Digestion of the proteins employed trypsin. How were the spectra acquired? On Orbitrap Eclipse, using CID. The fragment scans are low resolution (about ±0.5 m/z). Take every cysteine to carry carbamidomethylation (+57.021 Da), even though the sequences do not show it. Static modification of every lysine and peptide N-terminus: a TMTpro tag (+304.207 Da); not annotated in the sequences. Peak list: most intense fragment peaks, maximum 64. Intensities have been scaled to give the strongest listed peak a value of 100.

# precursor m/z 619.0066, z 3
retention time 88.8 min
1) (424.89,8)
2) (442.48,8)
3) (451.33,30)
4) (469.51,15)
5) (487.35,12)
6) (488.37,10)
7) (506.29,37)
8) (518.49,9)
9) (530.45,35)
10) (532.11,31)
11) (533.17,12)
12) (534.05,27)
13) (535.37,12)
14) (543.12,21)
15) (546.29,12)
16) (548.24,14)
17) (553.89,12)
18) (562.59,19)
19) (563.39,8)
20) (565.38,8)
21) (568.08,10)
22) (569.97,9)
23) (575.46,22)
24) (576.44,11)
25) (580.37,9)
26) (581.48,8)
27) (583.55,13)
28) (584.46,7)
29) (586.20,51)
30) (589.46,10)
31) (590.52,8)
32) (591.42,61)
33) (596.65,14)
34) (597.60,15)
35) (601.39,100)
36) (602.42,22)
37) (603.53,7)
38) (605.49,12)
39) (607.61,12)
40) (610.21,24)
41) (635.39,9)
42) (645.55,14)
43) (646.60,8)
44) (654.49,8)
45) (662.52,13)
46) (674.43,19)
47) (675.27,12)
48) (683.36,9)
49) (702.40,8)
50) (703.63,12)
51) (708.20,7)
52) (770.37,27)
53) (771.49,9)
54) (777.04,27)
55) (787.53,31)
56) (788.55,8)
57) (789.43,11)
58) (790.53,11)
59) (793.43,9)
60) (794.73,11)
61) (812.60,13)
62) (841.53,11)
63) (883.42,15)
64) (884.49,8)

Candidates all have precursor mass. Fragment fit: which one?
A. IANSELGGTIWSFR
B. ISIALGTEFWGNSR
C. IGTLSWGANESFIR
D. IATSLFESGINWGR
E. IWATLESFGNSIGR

Candidate D, IATSLFESGINWGR.

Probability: 0.99
Annotation: y4 532.11, b7^2+ 534.05, b10^2+ 662.52, y6 702.40, y7 789.43, b5 790.53, b12^2+ 812.60